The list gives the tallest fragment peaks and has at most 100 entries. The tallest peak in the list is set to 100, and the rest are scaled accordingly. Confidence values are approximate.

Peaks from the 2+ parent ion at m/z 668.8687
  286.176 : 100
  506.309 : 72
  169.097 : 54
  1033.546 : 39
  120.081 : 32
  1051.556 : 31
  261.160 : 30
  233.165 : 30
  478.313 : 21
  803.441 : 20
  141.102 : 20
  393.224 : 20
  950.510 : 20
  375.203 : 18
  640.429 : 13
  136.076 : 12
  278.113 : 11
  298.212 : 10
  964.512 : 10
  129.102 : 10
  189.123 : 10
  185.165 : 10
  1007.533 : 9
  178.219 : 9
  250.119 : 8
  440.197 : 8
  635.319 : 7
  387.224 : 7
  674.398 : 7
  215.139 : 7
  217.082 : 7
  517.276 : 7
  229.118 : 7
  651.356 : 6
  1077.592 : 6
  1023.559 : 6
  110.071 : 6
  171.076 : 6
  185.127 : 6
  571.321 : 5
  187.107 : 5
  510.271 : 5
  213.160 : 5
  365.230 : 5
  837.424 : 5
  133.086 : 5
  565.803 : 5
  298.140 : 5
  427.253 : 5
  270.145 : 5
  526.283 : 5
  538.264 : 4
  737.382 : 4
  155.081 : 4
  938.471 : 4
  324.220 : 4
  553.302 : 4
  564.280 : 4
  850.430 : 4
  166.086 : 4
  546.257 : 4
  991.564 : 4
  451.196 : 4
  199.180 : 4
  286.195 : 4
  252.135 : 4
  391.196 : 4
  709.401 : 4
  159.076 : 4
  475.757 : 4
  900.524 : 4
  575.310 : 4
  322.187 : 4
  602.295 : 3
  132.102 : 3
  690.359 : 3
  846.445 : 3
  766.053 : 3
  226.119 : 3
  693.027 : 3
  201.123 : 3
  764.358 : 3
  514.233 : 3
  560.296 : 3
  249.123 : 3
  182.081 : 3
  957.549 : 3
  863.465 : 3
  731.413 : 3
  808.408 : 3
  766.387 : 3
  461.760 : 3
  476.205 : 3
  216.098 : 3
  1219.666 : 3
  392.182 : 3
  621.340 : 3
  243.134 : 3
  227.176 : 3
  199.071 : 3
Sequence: LAAHLPAEFTPAV
Confidence: 0.99
Modifications: none | Calculated mass: 1335.7187 Da | Explained intensity: 55% | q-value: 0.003 | From protein: Hemoglobin subunit alpha (HBA1, P69905) | Protein's organism: Homo sapiens
Assignments: y3 286.176, b5 506.309, internal PA 169.097, b10-H2O 1033.546, imm(F) 120.081, b10 1051.556, a5 478.313, b8 803.441, internal PA-CO 141.102, b4 393.224, b9 950.510, y2 189.123, y4 387.224, b7 674.398, b10-H2O^2+ 517.276, a10 1023.559, imm(H) 110.071, b2 185.127, a4 365.230, b11-H2O^2+ 565.803, internal PAE 298.140, internal TPA 270.145, b10^2+ 526.283, internal PAEFT 546.257, internal TPA-H2O 252.135, b9^2+ 475.757, internal AHL 322.187, internal FT 249.123

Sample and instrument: In terms of species, the sample is from Homo sapiens. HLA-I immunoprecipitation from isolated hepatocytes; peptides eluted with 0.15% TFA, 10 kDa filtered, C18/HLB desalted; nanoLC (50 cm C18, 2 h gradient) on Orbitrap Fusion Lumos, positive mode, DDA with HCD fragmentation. Sample details: extract: HLA-I bound peptides (immunoprecipitation). Proteolytic digestion was not part of the sample preparation. The spectra come from Orbitrap Fusion Lumos, and fragmentation was by HCD.